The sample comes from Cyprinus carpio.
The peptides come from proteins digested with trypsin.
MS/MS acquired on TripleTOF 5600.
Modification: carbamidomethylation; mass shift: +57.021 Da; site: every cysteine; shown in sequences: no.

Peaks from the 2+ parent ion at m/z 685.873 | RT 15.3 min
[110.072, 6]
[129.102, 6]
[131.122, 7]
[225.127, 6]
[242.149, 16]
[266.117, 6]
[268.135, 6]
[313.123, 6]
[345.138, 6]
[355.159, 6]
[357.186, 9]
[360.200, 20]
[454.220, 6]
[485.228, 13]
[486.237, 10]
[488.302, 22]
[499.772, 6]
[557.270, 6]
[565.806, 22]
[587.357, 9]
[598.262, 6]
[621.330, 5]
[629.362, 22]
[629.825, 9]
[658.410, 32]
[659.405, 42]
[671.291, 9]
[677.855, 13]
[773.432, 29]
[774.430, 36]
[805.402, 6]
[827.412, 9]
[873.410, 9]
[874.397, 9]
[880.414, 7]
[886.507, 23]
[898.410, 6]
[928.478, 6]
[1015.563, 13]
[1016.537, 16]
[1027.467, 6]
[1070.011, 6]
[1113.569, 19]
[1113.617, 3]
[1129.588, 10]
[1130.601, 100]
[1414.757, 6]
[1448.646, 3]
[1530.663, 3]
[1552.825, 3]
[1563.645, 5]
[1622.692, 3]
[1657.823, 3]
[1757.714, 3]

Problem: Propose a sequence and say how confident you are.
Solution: LQNEIDAVKGQR
Conf.: 99%

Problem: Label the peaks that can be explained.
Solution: 360.20 [y3], 488.30 [y4], 587.36 [y5], 658.41 [y6], 773.43 [y7], 886.51 [y8], 1015.56 [y9], 1129.59 [y10], 242.15 [b2], 485.23 [b4], 499.77 [y9-NH3²⁺], 225.13 [b2-NH3]

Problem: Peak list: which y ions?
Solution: y3, y4, y5, y6, y7, y8, y9 and y10.

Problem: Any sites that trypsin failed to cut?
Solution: Yes; the enzyme missed 1, after K9.